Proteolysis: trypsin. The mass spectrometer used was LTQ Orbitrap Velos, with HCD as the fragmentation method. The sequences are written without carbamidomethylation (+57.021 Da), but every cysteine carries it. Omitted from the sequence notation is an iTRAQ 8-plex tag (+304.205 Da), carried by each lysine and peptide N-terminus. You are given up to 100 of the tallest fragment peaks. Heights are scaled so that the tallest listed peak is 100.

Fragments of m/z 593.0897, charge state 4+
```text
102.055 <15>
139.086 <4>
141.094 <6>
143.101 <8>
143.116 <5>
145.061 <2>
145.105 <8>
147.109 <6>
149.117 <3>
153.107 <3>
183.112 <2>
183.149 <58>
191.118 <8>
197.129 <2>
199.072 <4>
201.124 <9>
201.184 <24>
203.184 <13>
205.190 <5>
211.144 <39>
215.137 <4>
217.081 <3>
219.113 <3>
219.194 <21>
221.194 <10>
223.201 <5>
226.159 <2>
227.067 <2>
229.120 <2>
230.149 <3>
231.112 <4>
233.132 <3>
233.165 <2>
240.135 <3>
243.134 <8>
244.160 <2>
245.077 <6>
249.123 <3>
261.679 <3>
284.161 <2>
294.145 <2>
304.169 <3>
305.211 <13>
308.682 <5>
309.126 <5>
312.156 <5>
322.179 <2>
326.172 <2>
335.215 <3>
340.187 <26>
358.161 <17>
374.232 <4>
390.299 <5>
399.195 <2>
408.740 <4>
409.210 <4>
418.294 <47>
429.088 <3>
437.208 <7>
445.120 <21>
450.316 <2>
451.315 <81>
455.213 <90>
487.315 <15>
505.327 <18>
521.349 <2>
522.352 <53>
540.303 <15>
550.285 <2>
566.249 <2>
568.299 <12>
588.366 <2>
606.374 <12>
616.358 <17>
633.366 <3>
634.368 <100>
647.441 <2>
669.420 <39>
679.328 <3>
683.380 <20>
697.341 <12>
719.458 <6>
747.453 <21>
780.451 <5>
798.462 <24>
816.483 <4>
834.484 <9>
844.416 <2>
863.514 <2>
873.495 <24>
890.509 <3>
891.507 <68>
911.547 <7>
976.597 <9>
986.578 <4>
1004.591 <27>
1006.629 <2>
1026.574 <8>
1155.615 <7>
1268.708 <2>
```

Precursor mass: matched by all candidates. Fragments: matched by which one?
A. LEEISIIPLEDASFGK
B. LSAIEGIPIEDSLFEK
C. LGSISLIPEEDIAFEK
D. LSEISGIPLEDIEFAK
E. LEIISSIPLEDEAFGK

Choice D, LSEISGIPLEDIEFAK.

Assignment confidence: 0.99
Assignments:
immonium E: 102.055
internal SG: 145.061
internal IS-H2O: 183.112
internal IP-CO: 183.149
internal FA-CO: 191.118
internal SE-H2O: 199.072
internal IS: 201.124
internal IP: 211.144
internal EI-CO: 215.137
internal SE: 217.081
internal FA: 219.113
y1++: 226.159
internal ED-H2O: 227.067
internal DI: 229.120
internal EI: 243.134
internal ED: 245.077
y2++: 261.679
intact tag: 305.211
internal PLE-H2O: 322.179
y3++: 335.215
internal PLE: 340.187
internal LED: 358.161
a1: 390.299
b1: 418.294
y1: 451.315
internal PLED: 455.213
b2-H2O: 487.315
b2: 505.327
y2: 522.352
internal PLEDI: 568.299
a3: 606.374
b3-H2O: 616.358
b3: 634.368
y3: 669.420
y9++: 683.380
internal PLEDIE: 697.341
a4: 719.458
b4: 747.453
y4-H2O: 780.451
y4: 798.462
b5: 834.484
a6: 863.514
b6-H2O: 873.495
b6: 891.507
y5: 911.547
a7: 976.597
b7-H2O: 986.578
b7: 1004.591
y6: 1026.574
y7: 1155.615
y8: 1268.708